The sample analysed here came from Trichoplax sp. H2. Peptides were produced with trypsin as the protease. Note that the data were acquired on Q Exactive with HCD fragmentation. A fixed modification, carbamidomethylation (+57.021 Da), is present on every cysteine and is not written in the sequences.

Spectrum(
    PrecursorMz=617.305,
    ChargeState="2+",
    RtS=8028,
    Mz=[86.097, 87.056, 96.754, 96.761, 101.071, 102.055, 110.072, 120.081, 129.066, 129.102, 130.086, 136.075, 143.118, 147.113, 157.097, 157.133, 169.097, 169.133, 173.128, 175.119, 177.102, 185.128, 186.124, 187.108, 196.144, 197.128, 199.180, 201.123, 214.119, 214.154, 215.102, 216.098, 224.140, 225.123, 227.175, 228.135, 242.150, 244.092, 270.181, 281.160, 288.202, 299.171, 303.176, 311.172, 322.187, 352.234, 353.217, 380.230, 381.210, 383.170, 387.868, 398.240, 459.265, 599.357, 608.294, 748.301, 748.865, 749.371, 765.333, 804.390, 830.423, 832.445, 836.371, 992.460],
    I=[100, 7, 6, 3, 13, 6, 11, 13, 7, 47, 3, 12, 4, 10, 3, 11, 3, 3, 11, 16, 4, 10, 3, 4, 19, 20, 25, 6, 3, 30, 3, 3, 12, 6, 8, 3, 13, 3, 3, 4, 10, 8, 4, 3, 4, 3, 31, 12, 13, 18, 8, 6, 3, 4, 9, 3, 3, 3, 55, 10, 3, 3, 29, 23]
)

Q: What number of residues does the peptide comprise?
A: It has 11 residues.

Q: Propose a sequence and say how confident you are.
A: QLGVAPGCEFR, probability 0.99

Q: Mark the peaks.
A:
  86.097 imm(L/I)
  101.071 a1
  102.055 imm(E)
  120.081 imm(F)
  129.102 int GV-CO
  157.097 int GV
  169.097 int AP
  175.119 y1
  214.154 a2
  224.140 b2-H2O
  225.123 b2-NH3
  228.135 int GVA
  242.150 b2
  270.181 int LGV
  281.160 b3-H2O
  299.171 b3
  322.187 y2
  380.230 b4-H2O
  381.210 b4-NH3
  383.170 y6²⁺
  398.240 b4
  608.294 prec-H2O²⁺
  748.301 y6-NH3
  765.333 y6
  836.371 y7
  992.460 y9

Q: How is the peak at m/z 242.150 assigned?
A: The peak at m/z 242.150 comes from b2, that is, the first 2 residues (QL), charge 1+.

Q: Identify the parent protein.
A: TraB domain-containing protein (TRIADDRAFT_56379, B3RXZ0, Trichoplax adhaerens), residues 154 to 164.

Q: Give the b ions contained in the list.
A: b2, b3 and b4.